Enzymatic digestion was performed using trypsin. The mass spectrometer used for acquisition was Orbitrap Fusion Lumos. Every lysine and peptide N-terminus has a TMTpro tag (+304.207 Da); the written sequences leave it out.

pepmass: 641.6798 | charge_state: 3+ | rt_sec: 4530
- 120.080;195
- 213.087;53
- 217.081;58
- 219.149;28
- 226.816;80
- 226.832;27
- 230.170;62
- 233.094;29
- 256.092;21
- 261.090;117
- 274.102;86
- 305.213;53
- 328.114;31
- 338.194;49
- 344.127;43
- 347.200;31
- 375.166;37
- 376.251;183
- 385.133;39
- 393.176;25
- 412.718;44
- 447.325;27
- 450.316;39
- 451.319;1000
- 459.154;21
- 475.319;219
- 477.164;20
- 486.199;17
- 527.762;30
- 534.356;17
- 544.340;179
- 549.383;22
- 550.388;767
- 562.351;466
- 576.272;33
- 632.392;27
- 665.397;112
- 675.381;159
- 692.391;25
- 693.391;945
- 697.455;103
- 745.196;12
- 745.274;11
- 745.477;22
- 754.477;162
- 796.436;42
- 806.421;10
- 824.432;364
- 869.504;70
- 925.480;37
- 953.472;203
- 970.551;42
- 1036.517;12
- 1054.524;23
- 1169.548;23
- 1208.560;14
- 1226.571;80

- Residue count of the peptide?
  Its length is 12 residues.

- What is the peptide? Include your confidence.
  AVSMMETDGFVK (99%)

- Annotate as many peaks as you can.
  120.080 is imm(F); 217.081 is int(TD); 233.094 is int(ME-CO); 256.092 is int(TDG-H2O); 261.090 is int(ME); 274.102 is int(TDG); 305.213 is intact tag; 376.251 is b1; 447.325 is a2; 451.319 is y1; 475.319 is b2; 477.164 is int(METD); 534.356 is a3; 544.340 is b3-H2O; 550.388 is y2; 562.351 is b3; 665.397 is a4; 675.381 is b4-H2O; 693.391 is b4; 697.455 is y3; 754.477 is y4; 796.436 is a5; 806.421 is b5-H2O; 824.432 is b5; 869.504 is y5; 925.480 is a6; 953.472 is b6; 970.551 is y6; 1036.517 is b7-H2O; 1054.524 is b7; 1169.548 is b8; 1208.560 is b9-H2O; 1226.571 is b9

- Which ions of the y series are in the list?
  y1, y2, y3, y4, y5 and y6.